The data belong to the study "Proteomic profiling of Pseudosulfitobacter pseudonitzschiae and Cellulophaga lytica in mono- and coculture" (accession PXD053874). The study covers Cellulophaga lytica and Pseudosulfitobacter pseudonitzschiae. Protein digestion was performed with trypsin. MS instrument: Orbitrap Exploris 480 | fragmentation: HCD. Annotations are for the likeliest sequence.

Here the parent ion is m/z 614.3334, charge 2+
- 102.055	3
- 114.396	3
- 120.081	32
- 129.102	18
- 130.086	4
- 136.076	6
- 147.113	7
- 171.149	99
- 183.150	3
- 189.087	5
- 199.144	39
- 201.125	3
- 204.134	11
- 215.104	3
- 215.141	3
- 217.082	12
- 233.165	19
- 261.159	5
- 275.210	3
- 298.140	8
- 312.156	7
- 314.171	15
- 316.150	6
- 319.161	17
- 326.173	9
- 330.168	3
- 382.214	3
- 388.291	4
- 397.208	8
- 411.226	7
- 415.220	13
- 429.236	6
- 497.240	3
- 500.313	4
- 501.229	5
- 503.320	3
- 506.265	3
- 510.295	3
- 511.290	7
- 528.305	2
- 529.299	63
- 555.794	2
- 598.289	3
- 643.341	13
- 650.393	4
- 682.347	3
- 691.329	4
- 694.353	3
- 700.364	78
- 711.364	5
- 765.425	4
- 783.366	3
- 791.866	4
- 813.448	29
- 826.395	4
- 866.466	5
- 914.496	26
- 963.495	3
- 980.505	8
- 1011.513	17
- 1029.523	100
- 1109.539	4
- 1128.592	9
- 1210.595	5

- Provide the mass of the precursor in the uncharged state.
  1226.652 Da, obtained as 2 × (m/z − 1.00728).

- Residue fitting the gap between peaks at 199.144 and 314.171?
  Observed 115.027, residue mass 115.027, matched to aspartate (D).

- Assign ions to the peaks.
  129.102 y1-H2O; 130.086 y1-NH3; 147.113 y1; 171.149 a2; 189.087 internal DT-CO; 199.144 b2; 204.134 y2; 215.104 internal VD; 215.141 internal TL; 217.082 internal DT; 298.140 internal VDT-H2O; 312.156 internal DTL-H2O; 314.171 b3; 316.150 internal VDT; 319.161 y3; 326.173 internal PID; 330.168 internal DTL; 397.208 b4-H2O; 415.220 b4; 429.236 internal VDTL; 506.265 y10-H2O^2+; 510.295 b5-H2O; 511.290 y5-H2O; 528.305 b5; 529.299 y5; 555.794 y11-H2O^2+; 643.341 y6; 682.347 b7-NH3; 700.364 y7; 813.448 y8; 914.496 y9; 1011.513 y10-H2O; 1029.523 y10; 1128.592 y11

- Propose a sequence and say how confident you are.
  VVDTLGNPIDGK (confidence 0.99)

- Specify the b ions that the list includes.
  b2, b3, b4 and b5.

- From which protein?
  ATP synthase subunit alpha (atpA, F0RHV5, Cellulophaga lytica), residues 108 to 119.

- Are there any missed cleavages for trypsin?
  Count: 0.